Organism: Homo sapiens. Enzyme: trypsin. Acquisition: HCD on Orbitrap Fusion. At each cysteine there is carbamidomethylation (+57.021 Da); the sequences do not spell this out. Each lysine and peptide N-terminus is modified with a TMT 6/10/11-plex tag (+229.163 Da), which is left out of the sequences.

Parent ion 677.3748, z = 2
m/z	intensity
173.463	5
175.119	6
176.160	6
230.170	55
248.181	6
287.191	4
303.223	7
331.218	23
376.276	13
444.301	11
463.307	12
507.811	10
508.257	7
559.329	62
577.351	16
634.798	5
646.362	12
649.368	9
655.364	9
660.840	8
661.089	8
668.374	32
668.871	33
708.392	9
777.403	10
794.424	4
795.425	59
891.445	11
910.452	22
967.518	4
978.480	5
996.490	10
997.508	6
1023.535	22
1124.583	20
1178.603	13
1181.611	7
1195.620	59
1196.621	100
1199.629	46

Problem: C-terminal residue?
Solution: That is lysine (K).

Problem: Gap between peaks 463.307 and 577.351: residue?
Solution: The spacing of 114.044 matches asparagine (N), whose residue mass is 114.043.

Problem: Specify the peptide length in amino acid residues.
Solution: 8 residues.

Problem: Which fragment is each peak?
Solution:
376.276 y1
463.307 y2
577.351 y3
708.392 y4
795.425 y5
910.452 y6
1023.535 y7
331.218 b1
444.301 b2
559.329 b3
646.362 b4
777.403 b5
891.445 b6
978.480 b7
303.223 a1
668.374 p-H2O^2
230.170 cleaved tag
668.871 p-H2O^2 iso1

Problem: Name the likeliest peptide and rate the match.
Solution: TLDSMNSK
Assignment confidence: confident

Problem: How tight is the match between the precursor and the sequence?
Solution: Theoretical m/z 677.3760; mass error -1.8 ppm.

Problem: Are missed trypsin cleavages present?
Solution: No.

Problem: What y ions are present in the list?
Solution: y1, y2, y3, y4, y5, y6 and y7.